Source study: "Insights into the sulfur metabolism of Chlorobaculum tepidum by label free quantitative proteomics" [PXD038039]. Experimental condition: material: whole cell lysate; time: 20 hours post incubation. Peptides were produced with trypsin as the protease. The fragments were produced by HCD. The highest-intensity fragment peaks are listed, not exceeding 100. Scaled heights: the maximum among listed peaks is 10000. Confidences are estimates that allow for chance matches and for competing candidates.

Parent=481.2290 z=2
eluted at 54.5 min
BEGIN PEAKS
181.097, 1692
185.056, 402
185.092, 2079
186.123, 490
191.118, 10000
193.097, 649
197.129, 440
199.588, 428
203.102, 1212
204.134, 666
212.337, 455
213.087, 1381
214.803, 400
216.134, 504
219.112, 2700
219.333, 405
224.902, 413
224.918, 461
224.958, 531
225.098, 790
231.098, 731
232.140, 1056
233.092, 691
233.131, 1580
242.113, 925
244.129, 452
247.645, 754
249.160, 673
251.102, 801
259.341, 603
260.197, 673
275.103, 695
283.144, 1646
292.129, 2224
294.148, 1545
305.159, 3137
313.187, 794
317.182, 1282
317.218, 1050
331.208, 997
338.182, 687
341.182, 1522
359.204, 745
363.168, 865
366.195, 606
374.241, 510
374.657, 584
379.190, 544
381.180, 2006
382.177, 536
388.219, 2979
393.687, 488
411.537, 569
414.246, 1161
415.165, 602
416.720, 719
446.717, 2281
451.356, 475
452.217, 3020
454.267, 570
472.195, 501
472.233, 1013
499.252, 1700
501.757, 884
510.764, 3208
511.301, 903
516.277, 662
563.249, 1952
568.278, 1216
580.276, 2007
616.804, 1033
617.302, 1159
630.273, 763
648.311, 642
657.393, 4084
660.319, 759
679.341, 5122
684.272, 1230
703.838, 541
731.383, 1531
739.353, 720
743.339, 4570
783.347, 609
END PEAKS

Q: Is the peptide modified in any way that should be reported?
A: Yes. To be listed: oxidation on M7.

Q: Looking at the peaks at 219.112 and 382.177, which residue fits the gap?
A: The observed gap, 163.065, agrees with the residue mass of tyrosine (Y), 163.063.

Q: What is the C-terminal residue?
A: K (lysine).

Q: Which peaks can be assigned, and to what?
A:
294.148,y2 +M[Oxidation]K
381.180,y3 +S
452.217,y4 +A
580.276,y5 +Q
743.339,y6 +Y
219.112,b2 +AF
382.177,b3 +Y
317.182,y3-64
363.168,y3-18
388.219,y4-64
516.277,y5-64
563.249,y5-17
679.341,y6-64
191.118,a2

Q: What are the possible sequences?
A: AFYQASM[Oxidation]K
Probability correct: 0.90